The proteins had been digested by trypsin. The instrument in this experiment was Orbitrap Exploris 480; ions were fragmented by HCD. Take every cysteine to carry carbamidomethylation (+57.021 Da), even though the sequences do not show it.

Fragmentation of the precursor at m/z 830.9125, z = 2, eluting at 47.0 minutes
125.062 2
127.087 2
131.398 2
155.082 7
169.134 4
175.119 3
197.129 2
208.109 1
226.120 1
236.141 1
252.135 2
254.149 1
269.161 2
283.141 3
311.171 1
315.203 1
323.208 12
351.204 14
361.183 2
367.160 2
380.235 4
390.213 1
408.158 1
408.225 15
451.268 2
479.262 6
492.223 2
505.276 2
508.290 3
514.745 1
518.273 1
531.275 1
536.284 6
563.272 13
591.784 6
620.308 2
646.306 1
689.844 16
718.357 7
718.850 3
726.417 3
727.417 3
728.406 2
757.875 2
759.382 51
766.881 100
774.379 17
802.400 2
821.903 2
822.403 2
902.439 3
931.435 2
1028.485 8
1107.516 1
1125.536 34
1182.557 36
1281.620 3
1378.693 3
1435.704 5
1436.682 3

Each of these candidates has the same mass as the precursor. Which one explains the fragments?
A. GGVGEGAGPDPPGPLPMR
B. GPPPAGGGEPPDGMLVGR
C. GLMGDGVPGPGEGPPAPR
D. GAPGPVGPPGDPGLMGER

D fits best.

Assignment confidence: firm, 99%
Labelled peaks: 175.12 -> y1 | 361.18 -> y3 | 492.22 -> y4 | 759.38 -> y7 | 931.44 -> y9 | 1028.49 -> y10 | 514.75 -> y10^2 | 1125.54 -> y11 | 563.27 -> y11^2 | 1182.56 -> y12 | 591.78 -> y12^2 | 1281.62 -> y13 | 1378.69 -> y14 | 689.84 -> y14^2 | 1435.70 -> y15 | 718.36 -> y15^2 | 766.88 -> y16^2 | 802.40 -> y17^2 | 226.12 -> b3 | 283.14 -> b4 | 479.26 -> b6 | 536.28 -> b7 | 902.44 -> b11 | 757.88 -> y16-H2O^2 | 208.11 -> b3-H2O | 518.27 -> b7-H2O | 451.27 -> a6 | 508.29 -> a7 | 821.90 -> prec-H2O^2 | 822.40 -> prec-NH3^2 | 127.09 -> int. PG-CO | 155.08 -> int. PG | 169.13 -> int. PV-CO | 197.13 -> int. PV | 252.14 -> int. PGP | 254.15 -> int. GPV | 311.17 -> int. GPVG | 351.20 -> int. PGPV | 367.16 -> int. PPGD | 408.23 -> int. PGPVG | 505.28 -> int. PGPVGP